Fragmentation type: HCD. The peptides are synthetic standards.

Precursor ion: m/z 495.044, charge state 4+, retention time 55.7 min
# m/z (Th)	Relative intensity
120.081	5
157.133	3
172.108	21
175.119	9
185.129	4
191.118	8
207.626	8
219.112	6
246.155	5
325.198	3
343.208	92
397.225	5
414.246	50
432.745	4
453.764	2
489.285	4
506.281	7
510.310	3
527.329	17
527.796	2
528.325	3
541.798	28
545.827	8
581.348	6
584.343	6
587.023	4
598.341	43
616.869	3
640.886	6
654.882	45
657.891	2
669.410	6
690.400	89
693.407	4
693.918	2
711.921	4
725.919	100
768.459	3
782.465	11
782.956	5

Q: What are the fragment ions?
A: 175.119 = y1; 246.155 = y2; 343.208 = y3; 172.108 = y3²⁺; 414.246 = y4; 207.626 = y4²⁺; 527.329 = y5; 669.410 = y7; 587.023 = y17³⁺; 219.112 = b2; 506.281 = b9²⁺; 541.798 = b10²⁺; 598.341 = b11²⁺; 654.882 = b12²⁺; 690.400 = b13²⁺; 725.919 = b14²⁺; 782.465 = b15²⁺; 325.198 = y3-H2O; 191.118 = a2; 157.133 = internal LA-CO; 185.129 = internal LA; 120.081 = imm F

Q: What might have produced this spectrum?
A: AFAPFRLAHALLAALAPAR
Confidence in the match: near certain, 99%

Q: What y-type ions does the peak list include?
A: y1, y2, y3, y4, y5, y7 and y17.

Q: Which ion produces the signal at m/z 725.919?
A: m/z 725.919 is identified as b14²⁺, representing the first 14 residues (AFAPFRLAHALLAA), charge 2+.